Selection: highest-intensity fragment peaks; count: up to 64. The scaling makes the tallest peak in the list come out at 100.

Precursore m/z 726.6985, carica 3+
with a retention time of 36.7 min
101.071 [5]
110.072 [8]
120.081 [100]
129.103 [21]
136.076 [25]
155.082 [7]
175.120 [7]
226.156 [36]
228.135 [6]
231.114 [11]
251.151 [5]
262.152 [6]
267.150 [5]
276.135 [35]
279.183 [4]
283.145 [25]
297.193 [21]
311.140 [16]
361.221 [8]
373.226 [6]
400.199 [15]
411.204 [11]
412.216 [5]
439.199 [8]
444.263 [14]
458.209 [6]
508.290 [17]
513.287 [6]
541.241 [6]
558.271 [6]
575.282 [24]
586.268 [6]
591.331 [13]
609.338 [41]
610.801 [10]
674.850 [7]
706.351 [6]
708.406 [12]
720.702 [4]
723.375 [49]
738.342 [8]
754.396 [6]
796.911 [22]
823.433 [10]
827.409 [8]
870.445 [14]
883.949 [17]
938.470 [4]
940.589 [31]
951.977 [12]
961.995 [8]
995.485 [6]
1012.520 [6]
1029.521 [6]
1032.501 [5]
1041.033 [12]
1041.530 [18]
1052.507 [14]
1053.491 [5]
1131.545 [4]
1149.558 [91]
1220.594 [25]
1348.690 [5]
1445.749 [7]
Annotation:
y1	175.120
y2	262.152
y3	361.221
y4	508.290
y5	609.338
y6	708.406
y7	823.433
y8	938.470
y9	995.485
y10	1052.507
y11	1149.558
y11^2	575.282
y12	1220.594
y12^2	610.801
y13	1348.690
y13^2	674.850
y14	1445.749
y14^2	723.375
y15^2	796.911
y16^2	870.445
y17^2	951.977
b3	276.135
b4	439.199
b5	586.268
b9	1029.521
y5-18	591.331
y11-18	1131.545
a2	101.071
a4	411.204
a5	558.271
int PG	155.082
int PK	226.156
int FY-28	283.145
int PKA	297.193
int FY	311.140
int FPK	373.226
int FPKA	444.263
int FYF	458.209
imm. F	120.081
imm. Y	136.076
Best hit: GAFYFFPKAPGGDDVTFVSR [99%]
Theoretical neutral mass: 2177.0582 Da
Cleavages seen: 17 of 19
Species: Nitratidesulfovibrio vulgaris
Precursor neutral mass: 2177.074 Da
Residues whose order the peaks leave open: G1-F3

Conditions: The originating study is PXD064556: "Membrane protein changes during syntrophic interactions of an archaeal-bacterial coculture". Species listed for the study: Nitratidesulfovibrio vulgaris str. Hildenborough and Methanococcus maripaludis S2. Conditions of this sample: material: whole cells; medium: CCMA medium, anaerobic, 37 °C; time: stationary phase. Enzyme used for proteolysis: trypsin. These are HCD spectra acquired on Orbitrap Exploris 480.